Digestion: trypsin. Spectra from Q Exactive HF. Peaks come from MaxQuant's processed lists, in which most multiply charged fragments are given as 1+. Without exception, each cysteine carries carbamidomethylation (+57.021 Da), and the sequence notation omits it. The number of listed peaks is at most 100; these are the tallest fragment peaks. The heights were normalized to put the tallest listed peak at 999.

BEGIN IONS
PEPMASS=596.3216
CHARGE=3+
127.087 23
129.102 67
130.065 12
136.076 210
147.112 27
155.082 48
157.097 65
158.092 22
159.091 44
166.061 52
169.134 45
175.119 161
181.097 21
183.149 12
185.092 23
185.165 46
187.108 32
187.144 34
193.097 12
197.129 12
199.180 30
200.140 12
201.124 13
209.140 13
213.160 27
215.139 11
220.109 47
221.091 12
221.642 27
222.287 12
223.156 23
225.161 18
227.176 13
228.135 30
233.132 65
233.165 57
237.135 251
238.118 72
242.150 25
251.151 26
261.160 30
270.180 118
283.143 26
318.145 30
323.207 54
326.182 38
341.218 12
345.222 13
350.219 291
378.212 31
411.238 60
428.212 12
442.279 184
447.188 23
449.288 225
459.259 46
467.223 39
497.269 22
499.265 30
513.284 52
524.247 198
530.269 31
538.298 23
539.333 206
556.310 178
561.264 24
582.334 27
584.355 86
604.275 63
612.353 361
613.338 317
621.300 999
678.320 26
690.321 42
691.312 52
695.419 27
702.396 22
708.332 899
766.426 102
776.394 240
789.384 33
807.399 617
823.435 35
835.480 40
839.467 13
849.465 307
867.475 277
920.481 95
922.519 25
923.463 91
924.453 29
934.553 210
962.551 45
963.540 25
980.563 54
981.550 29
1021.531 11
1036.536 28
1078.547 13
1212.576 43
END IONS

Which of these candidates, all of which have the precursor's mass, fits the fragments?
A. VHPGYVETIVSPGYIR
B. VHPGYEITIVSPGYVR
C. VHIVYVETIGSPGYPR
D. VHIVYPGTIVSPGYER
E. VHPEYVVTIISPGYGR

Pick D, VHIVYPGTIVSPGYER. b and y ion matches: 2 for A, 2 for B, 6 for C, 16 for D and 3 for E.

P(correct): 99%
Annotation: y1 at 175.119, y3 at 467.223, y4 at 524.247, y5 at 621.300, y6 at 708.332, y7 at 807.399, y8 at 920.481, y9 at 1021.531, y10 at 1078.547, b2 at 237.135, b3 at 350.219, b4 at 449.288, b5 at 612.353, b7 at 766.426, b8 at 867.475, b9 at 980.563, y1-NH3 at 158.092, y5-NH3 at 604.275, y6-H2O at 690.321, y6-NH3 at 691.312, y7-H2O at 789.384, b8-H2O at 849.465, b9-H2O at 962.551, a2 at 209.140, a5 at 584.355, PG-CO internal at 127.087, PG internal at 155.082, SP-CO internal at 157.097, SP internal at 185.092, IV-CO internal at 185.165, VS internal at 187.108, TI-CO internal at 187.144, GY-CO internal at 193.097, TI-H2O internal at 197.129, IV internal at 213.160, TI internal at 215.139, GY internal at 221.091, HI-CO internal at 223.156, HI internal at 251.151, YPG internal at 318.145, PGYE internal at 447.188, HIVY internal at 513.284, imm Y at 136.076